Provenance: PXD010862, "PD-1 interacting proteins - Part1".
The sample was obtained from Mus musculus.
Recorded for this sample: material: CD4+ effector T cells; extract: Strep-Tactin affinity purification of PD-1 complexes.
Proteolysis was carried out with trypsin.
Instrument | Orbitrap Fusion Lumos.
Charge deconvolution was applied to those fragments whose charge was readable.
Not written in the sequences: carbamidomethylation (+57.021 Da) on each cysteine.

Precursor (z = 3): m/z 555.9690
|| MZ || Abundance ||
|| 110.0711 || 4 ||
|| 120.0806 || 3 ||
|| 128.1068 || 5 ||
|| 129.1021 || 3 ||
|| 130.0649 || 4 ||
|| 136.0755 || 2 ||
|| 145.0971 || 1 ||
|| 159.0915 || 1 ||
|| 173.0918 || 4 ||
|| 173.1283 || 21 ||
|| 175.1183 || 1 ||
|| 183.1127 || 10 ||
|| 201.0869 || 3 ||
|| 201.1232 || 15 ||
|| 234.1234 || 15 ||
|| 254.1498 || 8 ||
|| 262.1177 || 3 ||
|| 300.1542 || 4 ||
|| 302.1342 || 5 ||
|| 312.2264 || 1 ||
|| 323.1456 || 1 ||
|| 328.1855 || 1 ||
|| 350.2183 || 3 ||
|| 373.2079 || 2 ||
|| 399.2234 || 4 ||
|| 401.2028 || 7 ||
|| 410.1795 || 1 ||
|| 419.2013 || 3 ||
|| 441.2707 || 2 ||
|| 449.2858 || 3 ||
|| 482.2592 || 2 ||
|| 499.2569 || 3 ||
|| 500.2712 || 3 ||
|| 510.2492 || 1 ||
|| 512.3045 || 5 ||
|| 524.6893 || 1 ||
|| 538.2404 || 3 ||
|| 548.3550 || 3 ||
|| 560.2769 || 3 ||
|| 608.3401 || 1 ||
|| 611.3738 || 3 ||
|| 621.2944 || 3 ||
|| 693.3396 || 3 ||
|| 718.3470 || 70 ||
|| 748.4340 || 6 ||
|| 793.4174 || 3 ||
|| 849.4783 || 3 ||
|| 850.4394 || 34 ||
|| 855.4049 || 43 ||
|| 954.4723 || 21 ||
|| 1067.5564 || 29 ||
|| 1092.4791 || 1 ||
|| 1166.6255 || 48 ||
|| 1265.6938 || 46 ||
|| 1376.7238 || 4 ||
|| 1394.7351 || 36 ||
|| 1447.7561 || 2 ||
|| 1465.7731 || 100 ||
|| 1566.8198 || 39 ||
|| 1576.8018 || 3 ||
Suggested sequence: VTAEVVLVHPGGGSTSR (99%)
Modified residues: none
Elemental formula: C71H120N22O24
Intensity explained: 83%
Backbone bonds with an ion: 11 of 16
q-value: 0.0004
Source protein: Dolichyl-diphosphooligosaccharide--protein glycosyltransferase subunit 1 (Rpn1, Q91YQ5)
Neutral mass: 1664.885 Da
Ions assigned: 1465.77 is y15 | 718.35 is y8 | 1166.63 is y12 | 1265.69 is y13 | 855.40 is y9 | 1566.82 is y16 | 1394.74 is y14 | 1067.56 is y11 | 954.47 is y10 | 173.13 is a2 | 201.12 is b2 | 183.11 is b2-H2O | 254.15 is b3-H2O | 401.20 is b4 | 302.13 is int. TAE | 173.09 is int. TA | 300.15 is int. AEV | 110.07 is imm H | 1376.72 is y14-H2O | 399.22 is int. AEVV | 419.20 is y9-H2O++ | 201.09 is int. AE | 621.29 is y7 | 449.29 is int. VLVH | 350.22 is int. LVH | 500.27 is b5 | 441.27 is int. EVVL | 373.21 is a4 | 1447.76 is y15-H2O | 482.26 is b5-H2O | 145.10 is int. TA-CO | 175.12 is y1 | 312.23 is int. VVL | 328.19 is int. EVV